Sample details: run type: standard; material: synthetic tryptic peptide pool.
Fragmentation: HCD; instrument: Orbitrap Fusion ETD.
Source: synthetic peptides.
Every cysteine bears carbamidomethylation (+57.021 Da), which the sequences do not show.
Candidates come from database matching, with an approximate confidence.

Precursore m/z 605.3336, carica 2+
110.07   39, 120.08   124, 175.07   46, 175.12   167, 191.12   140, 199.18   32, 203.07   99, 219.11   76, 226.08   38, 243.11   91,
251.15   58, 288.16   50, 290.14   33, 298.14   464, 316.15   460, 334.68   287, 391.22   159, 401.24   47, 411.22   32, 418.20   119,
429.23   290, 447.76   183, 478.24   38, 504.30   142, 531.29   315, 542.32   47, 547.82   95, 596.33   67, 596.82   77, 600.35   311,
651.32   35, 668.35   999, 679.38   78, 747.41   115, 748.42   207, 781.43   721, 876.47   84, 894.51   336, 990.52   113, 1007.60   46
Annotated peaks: 175.12 y1 | 290.14 y2 | 418.20 y3 | 531.29 y4 | 668.35 y5 | 334.68 y5++ | 781.43 y6 | 391.22 y6++ | 894.51 y7 | 447.76 y7++ | 1007.60 y8 | 504.30 y8++ | 547.82 y9++ | 203.07 b2 | 316.15 b3 | 429.23 b4 | 542.32 b5 | 679.38 b6 | 651.32 y5-NH3 | 298.14 b3-H2O | 411.22 b4-H2O | 175.07 a2 | 288.16 a3 | 401.24 a4 | 596.33 p-H2O++ | 596.82 p-NH3++ | 251.15 int IH | 110.07 imm H
Candidates, best first:
1. DSLLIHLQDR (very strong, 99%)
Modified residues: none; Molecular formula: C52H88N16O17; Intensity explained: 80%; Cleavages seen: 9 of 9; Measured neutral mass: 1208.653 Da; Order taken from the database: none